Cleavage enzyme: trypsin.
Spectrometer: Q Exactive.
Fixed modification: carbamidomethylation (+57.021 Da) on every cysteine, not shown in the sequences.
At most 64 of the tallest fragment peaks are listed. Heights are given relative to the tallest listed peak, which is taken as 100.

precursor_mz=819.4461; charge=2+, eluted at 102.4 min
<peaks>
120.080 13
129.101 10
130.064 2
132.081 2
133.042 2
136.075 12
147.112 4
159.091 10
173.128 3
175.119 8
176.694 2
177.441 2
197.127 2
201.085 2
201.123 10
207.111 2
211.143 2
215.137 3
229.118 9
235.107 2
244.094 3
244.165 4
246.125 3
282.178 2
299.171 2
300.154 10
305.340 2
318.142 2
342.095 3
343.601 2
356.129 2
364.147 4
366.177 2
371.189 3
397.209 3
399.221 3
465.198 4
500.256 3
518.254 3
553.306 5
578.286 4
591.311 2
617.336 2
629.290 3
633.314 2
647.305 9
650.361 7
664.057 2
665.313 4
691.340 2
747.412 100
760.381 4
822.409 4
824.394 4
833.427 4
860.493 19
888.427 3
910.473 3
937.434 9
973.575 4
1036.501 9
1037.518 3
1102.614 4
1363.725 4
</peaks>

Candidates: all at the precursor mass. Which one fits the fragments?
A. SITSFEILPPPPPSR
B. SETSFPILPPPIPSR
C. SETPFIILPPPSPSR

A, SITSFEILPPPPPSR.

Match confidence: 0.99
Explained peaks: 120.080 (F immonium); 173.128 (a2); 175.119 (y1); 197.127 (internal-IT-H2O); 201.123 (b2); 207.111 (internal-SF-CO); 211.143 (internal-LP); 215.137 (internal-IT); 235.107 (internal-SF); 364.147 (internal-SFE); 371.189 (b4-H2O); 465.198 (internal-TSFE); 518.254 (b5-H2O); 553.306 (y5); 647.305 (b6-H2O); 650.361 (y6); 665.313 (b6); 747.412 (y7); 760.381 (b7-H2O); 860.493 (y8); 973.575 (y9); 1102.614 (y10)